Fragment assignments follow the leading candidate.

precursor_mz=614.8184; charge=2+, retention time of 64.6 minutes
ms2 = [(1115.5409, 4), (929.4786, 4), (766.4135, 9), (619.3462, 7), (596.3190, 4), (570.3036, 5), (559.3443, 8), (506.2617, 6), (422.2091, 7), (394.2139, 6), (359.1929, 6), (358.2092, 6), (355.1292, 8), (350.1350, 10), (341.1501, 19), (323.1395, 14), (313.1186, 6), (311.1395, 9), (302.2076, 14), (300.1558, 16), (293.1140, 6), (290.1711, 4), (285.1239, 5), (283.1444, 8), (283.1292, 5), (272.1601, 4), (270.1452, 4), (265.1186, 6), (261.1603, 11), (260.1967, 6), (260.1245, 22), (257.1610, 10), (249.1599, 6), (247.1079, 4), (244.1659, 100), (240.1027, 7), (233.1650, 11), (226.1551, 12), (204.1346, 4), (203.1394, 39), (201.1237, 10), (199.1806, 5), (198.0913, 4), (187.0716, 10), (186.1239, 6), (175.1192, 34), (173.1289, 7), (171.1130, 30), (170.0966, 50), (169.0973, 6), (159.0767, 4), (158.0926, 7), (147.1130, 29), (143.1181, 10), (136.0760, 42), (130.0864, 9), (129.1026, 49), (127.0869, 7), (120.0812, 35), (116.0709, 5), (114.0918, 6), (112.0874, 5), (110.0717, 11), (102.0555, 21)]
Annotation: 147.1130 -> y1; 244.1659 -> y2; 359.1929 -> y3; 506.2617 -> y4; 619.3462 -> y5; 766.4135 -> y6; 929.4786 -> y7; 1115.5409 -> y9; 171.1130 -> b2; 300.1558 -> b3; 129.1026 -> y1-H2O; 130.0864 -> y1-NH3; 226.1551 -> y2-H2O; 143.1181 -> a2; 272.1601 -> a3; 350.1350 -> int. GEY; 102.0555 -> imm. E; 120.0812 -> imm. F; 136.0760 -> imm. Y
Candidates, best first: {"LGEYFLFDPK": "99%"}
PTMs: none
Formula: C61H85N11O16
Precursor mass error: +3.8 ppm
Share of listed intensity explained: 48%
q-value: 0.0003
Protein: Protein diaphanous homolog 1 (DIAPH1, F6Y6I7)
Protein positions: 1146-1155
Peptide ends: one end was not made by the enzyme
Order not shown by the fragments: none

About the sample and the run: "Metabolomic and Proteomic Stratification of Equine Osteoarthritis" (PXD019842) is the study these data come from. Sample: Equus caballus. Sample conditions: material: synovial fluid; extract: ProteoMiner depleted. The proteins underwent trypsin digestion. Note that the instrument was Q Exactive.